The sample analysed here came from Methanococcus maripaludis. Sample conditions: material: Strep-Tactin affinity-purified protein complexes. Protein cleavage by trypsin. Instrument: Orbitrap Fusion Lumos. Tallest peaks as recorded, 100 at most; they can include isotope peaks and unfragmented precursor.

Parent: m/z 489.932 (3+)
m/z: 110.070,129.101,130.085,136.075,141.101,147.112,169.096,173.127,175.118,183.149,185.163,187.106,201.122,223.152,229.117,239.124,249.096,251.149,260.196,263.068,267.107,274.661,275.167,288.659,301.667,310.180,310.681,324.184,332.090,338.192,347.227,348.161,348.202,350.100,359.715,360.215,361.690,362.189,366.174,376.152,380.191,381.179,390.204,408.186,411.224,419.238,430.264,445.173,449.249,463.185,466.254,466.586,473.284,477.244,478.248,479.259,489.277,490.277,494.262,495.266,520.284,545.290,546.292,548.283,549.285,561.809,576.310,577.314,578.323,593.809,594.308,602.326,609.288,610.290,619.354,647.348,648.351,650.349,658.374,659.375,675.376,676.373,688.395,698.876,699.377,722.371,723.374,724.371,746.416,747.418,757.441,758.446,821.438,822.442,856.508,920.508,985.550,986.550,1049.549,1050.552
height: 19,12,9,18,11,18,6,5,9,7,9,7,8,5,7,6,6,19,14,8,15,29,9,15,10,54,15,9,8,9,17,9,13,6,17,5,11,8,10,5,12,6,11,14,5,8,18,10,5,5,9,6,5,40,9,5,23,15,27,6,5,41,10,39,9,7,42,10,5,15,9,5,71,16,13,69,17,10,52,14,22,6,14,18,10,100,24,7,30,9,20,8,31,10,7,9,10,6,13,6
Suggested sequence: APLHEVVLDM(ox)SIK (0.99)
Cleavages seen: 12 of 12
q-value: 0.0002
Neutral mass: 1466.774 Da
Order not shown by the fragments: none
Annotated peaks: y6+ = 722.371 | y5+ = 609.288 | b6+ = 647.348 | y6-CH4SO+ = 658.374 | int PLHEV = 576.310 | y5-CH4SO+ = 545.290 | int PLHE = 477.244 | b5+ = 548.283 | y7+ = 821.438 | b7+ = 746.416 | y4+ = 494.262 | y6+ M+1 = 723.374 | int PLHEVV = 675.376 | y7-CH4SO+ = 757.441 | H immonium = 110.070 | int LH = 251.149 | y12++ = 698.876 | y4-CH4SO+ = 430.264 | y1+ = 147.112 | b6+ M+1 = 648.351 | y3+ = 347.227 | y5+ M+1 = 610.290 | y10++ = 593.809 | int HE = 267.107 | y2+ = 260.196 | y6-CH4SO+ M+1 = 659.375 | a6+ = 619.354 | y9+ = 1049.549 | int PLH = 348.202 | int LHE = 380.191 | y1-H2O+ = 129.101 | y6++ = 361.690 | a2+ = 141.101 | y11++ = 650.349 | int PLHEV M+1 = 577.314 | y5-CH4SO+ M+1 = 546.292 | y7+ M+1 = 822.442 | y12++ M+1 = 699.377 | int HEV = 366.174 | y9-CH4SO+ = 985.550 | b7+ M+1 = 747.418 | y8+ = 920.508 | y10++ M+1 = 594.308 | y1-NH3+ = 130.085 | int PLHE M+1 = 478.248 | b5+ M+1 = 549.285 | y12+++ = 466.254 | int DM(ox) = 263.068 | int DM(ox)S-H2O = 332.090 | y7-CH4SO+ M+1 = 758.446 | b4+ = 419.238 | int SI = 201.122 | y6++ M+1 = 362.189 | int EV = 229.117 | y10-CH4SO++ = 561.809 | y8-CH4SO+ = 856.508 | y6+ M+2 = 724.371 | y4+ M+1 = 495.266 | b2+ = 169.096 | y9-CH4SO+ M+1 = 986.550 | y9+ M+1 = 1050.552 | int DM(ox)S = 350.100 | y12+++ M+1 = 466.586 | int HE-H2O = 249.096 | y4-NH3++ = 239.124 | int LDM(ox)S = 463.185 | int LH-CO = 223.152 | a5+ = 520.284 | int SI-CO = 173.127 | int LDM(ox) = 376.152 | y7++ = 411.224 | int LHEV = 479.259